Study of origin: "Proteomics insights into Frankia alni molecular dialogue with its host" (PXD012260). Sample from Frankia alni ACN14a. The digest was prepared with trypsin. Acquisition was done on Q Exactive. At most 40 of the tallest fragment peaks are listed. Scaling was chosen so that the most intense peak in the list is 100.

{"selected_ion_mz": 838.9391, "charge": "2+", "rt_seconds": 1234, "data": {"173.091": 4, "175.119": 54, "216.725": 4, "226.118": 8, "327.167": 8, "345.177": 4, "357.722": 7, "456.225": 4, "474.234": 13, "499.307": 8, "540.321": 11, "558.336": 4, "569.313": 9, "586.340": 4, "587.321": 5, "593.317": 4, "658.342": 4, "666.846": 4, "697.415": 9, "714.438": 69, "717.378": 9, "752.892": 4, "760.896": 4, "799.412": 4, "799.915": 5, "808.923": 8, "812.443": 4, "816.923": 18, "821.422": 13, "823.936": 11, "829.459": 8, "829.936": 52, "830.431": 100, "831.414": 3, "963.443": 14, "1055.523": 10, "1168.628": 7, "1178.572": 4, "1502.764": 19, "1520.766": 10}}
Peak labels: 175.119: y1+ +R, 499.307: y4+ +PAR, 586.340: y5+ +S, 714.438: y6+ +K, 829.459: y7+ +D, 593.317: y10++ +LNE, 666.846: y11++ +F, 717.378: y12++ +T, 752.892: y13++ +A, 173.091: b2+ +AT, 345.177: b4+ +AT, 963.443: b9+, 1178.572: b11+ +KS, 1502.764: b14+ +PAR, 569.313: y5-NH3+, 697.415: y6-NH3+, 812.443: y7-NH3+, 1055.523: y9-NH3+, 1168.628: y10-NH3+, 658.342: y11-NH3++, 226.118: b3-H2O+, 327.167: b4-H2O+, 474.234: b5-H2O+, 587.321: b6-H2O+, 829.936: precursor-H2O++, 830.431: precursor-NH3++
Proposed peptide: ATATFLNEDKSPARR (confidence 99%)
Mods: none
Mass error: -0.3 ppm
Intensity explained: 80%
Source protein: Isocitrate dehydrogenase [NADP] (icd, Q0RKL6)
Protein's organism: Frankia alni
Observed mass: 1675.864 Da
Order taken from the database: A1-T2, L6-E8, P12-R14